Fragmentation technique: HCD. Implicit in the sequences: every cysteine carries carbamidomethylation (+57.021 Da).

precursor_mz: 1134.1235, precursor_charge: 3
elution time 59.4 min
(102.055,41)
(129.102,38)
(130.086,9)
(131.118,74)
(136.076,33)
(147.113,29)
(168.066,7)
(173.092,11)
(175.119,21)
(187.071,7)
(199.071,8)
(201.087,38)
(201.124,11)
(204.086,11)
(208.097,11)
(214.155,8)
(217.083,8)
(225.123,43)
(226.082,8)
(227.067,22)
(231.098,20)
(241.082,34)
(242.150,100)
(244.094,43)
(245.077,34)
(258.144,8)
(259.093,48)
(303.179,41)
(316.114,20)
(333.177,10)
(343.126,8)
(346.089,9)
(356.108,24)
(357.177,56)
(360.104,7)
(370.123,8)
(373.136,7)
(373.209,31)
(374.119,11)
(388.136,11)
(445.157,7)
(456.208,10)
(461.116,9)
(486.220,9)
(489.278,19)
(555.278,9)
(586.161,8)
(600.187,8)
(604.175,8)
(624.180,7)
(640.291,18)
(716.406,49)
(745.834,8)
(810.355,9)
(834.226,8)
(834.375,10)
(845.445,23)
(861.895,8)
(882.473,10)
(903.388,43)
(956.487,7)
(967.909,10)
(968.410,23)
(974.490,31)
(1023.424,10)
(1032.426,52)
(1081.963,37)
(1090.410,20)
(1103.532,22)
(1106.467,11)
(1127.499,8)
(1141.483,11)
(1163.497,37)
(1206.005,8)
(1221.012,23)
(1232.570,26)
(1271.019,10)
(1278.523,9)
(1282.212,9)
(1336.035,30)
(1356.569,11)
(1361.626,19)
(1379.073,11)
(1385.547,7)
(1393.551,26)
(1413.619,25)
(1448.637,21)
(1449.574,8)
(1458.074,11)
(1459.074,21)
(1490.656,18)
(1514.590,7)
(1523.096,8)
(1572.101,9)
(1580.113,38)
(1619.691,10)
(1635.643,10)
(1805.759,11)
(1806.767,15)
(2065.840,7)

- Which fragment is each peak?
  - 102.055: Imm-E
- 129.102: y1-H2O
- 130.086: y1-NH3
- 136.076: Imm-Y
- 147.113: y1
- 187.071: EG internal
- 214.155: a2
- 217.083: DE-CO internal
- 225.123: b2-NH3
- 227.067: DE-H2O internal
- 231.098: EE-CO internal
- 241.082: EE-H2O internal
- 242.150: b2
- 244.094: QD internal
- 245.077: DE internal
- 258.144: y2-H2O
- 259.093: EE internal
- 316.114: EEG internal
- 333.177: y3
- 346.089: DDD internal
- 356.108: DEE-H2O internal
- 357.177: b3
- 360.104: EDD internal
- 370.123: EEE-H2O internal
- 373.136: QDE internal
- 374.119: DEE internal
- 388.136: EEE internal
- 445.157: EEGE internal
- 461.116: DDDD internal
- 486.220: b4
- 489.278: y4
- 716.406: y7
- 745.834: y13++
- 810.355: y14++
- 845.445: y8
- 903.388: y16++
- 956.487: y9-H2O
- 967.909: y17++
- 968.410: y17++ M+1
- 974.490: y9
- 1023.424: y18-H2O++
- 1032.426: y18++
- 1081.963: y19++
- 1103.532: y10
- 1163.497: y20++
- 1221.012: y21++
- 1232.570: y11
- 1278.523: y22++
- 1336.035: y23++
- 1361.626: y12
- 1393.551: y24++
- 1458.074: y25++
- 1490.656: y13
- 1580.113: y27++
- 1619.691: y14
- 1805.759: y16
- 1806.767: y16 M+1

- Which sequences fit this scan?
  IQDEEDDDDYVEEGEEEEEEEEGGLRGEK
Est. probability: 0.99